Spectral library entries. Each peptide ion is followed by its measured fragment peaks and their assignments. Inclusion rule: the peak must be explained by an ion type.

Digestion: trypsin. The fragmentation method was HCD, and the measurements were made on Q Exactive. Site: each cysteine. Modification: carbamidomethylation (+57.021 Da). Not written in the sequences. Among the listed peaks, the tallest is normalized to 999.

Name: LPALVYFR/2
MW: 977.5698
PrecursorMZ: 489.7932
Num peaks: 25
70.064 30 Imm-P
72.082 241 Imm-V
86.097 999 Imm-L/I
112.087 27 Imm-R-NH3
120.081 243 Imm-F
136.076 122 Imm-Y
141.102 389 internal PA-CO
157.134 63 internal AL-CO
158.092 42 y1-NH3
169.097 605 internal PA
175.119 196 y1
183.150 209 a2
185.129 88 internal AL
211.144 171 b2
263.139 44 internal VY
282.181 261 b3
305.161 102 y2-NH3
322.188 69 y2
433.249 83 y7²⁺
468.225 102 y3-NH3
485.252 246 y3
584.319 376 y4
697.403 629 y5
768.441 737 y6
865.495 173 y7
Estimated probability: 99%

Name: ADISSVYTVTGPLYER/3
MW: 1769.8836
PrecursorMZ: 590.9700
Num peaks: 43
127.087 68 internal GP-CO
136.076 412 Imm-Y
155.082 72 internal GP
158.093 40 y1-NH3
159.076 136 a2
159.113 64 internal SV-CO
173.129 145 internal IS-CO
175.119 348 y1
183.113 60 internal IS-H2O
183.149 138 internal PL-CO
187.071 187 b2
187.108 63 internal SV
201.124 201 internal IS
211.144 84 internal PL
229.118 51 internal DI
237.123 53 internal YT-CO
247.108 134 internal YT-H2O
256.129 253 internal TGP
265.118 105 internal YT
268.165 58 internal GPL
274.140 64 internal SSV
293.113 52 internal YE
300.155 58 b3
304.161 82 y2
339.184 239 y5²⁺
369.177 58 b4-H2O
369.213 51 internal TGPL
387.187 49 b4
450.199 84 y3-NH3
456.210 58 b5-H2O
467.225 294 y3
555.277 63 b6-H2O
580.309 260 y4
660.338 42 y5-NH3
677.362 538 y5
717.357 59 y6-NH3
734.383 767 y6
835.430 999 y7
934.499 200 y8
1017.536 53 y9-H2O
1035.546 211 y9
1180.599 67 y10-H2O
1198.608 94 y10
Estimated probability: 99%